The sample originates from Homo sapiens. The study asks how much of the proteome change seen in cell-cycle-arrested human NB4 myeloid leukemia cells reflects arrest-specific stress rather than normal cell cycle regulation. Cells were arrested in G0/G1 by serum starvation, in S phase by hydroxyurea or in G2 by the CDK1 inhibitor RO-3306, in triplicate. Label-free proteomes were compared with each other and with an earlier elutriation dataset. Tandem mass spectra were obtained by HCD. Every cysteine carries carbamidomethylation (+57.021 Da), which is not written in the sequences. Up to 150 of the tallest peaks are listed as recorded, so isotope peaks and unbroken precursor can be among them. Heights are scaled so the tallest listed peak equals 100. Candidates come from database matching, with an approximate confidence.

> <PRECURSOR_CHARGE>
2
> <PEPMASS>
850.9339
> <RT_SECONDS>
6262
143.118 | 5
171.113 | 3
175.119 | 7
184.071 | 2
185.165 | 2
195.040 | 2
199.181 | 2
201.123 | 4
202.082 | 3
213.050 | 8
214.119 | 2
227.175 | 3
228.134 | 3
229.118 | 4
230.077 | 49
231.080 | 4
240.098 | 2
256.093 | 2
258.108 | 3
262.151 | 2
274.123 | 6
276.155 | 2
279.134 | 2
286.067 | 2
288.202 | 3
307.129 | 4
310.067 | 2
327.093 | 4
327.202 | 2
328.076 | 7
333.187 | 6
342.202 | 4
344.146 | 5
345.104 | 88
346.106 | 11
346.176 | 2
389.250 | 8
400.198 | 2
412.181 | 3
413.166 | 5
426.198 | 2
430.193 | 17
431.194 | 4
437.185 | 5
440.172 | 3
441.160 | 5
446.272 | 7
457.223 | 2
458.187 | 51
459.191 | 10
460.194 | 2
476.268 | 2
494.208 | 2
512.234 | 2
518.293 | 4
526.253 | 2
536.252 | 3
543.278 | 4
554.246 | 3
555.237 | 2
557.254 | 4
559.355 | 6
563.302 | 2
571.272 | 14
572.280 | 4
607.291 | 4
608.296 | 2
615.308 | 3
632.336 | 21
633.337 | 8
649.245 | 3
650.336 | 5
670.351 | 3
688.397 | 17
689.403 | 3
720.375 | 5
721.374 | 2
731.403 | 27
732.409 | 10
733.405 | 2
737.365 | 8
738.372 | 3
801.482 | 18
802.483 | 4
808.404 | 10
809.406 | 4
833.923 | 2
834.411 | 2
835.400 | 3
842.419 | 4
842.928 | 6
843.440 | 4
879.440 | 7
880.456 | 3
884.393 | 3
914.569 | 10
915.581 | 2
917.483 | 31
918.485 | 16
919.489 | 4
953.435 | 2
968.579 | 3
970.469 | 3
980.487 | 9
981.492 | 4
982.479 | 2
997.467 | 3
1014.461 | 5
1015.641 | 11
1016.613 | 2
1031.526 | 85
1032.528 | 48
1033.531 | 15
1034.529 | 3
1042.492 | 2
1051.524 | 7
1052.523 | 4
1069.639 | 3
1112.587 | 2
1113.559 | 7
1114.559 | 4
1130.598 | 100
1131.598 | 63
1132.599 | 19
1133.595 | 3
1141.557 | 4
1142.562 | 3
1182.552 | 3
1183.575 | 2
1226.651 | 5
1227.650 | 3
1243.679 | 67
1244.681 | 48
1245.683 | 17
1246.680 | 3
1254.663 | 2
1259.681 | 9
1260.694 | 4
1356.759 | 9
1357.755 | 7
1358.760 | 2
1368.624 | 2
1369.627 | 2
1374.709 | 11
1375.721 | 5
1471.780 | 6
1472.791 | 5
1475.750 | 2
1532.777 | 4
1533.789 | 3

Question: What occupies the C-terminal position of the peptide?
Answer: R = arginine.

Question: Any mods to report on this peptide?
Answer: No, there is none to report.

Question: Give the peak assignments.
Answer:
* 175.119 = y1
* 288.202 = y2
* 389.250 = y3
* 518.293 = y4
* 632.336 = y5
* 731.403 = y6
* 917.483 = y7
* 1031.526 = y8
* 1130.598 = y9
* 1243.679 = y10
* 1356.759 = y11
* 1471.780 = y12
* 230.077 = b2
* 345.104 = b3
* 458.187 = b4
* 571.272 = b5
* 970.469 = b8
* 1183.575 = b10
* 615.308 = y5-NH3
* 1112.587 = y9-H2O
* 1113.559 = y9-NH3
* 1226.651 = y10-NH3
* 213.050 = b2-NH3
* 327.093 = b3-H2O
* 328.076 = b3-NH3
* 440.172 = b4-H2O
* 441.160 = b4-NH3
* 554.246 = b5-NH3
* 953.435 = b8-NH3
* 1051.524 = b9-H2O
* 202.082 = a2
* 430.193 = a4
* 543.278 = a5
* 842.419 = p-NH3²⁺
* 199.181 = internal-II-CO
* 201.123 = internal-DI-CO
* 214.119 = internal-VN
* 227.175 = internal-II
* 229.118 = internal-DI
* 327.202 = internal-IVN
* 342.202 = internal-DII
* 344.146 = internal-DDI
* 400.198 = internal-VNW
* 231.080 = b2+i
* 346.106 = b3+i
* 431.194 = a4+i
* 459.191 = b4+i
* 460.194 = b4+2i
* 572.280 = b5+i
* 633.337 = y5+i
* 732.409 = y6+i
* 842.928 = p-NH3²⁺+i
* 918.485 = y7+i
* 919.489 = y7+2i
* 1032.528 = y8+i
* 1033.531 = y8+2i
* 1034.529 = y8+3i
* 1052.523 = b9-H2O+i
* 1114.559 = y9-NH3+i
* 1131.598 = y9+i
* 1132.599 = y9+2i
* 1133.595 = y9+3i
* 1227.650 = y10-NH3+i
* 1244.681 = y10+i
* 1245.683 = y10+2i
* 1246.680 = y10+3i
* 1357.755 = y11+i
* 1358.760 = y11+2i
* 1472.791 = y12+i

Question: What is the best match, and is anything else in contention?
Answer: NDDIIVNWVNETLR, high, 99%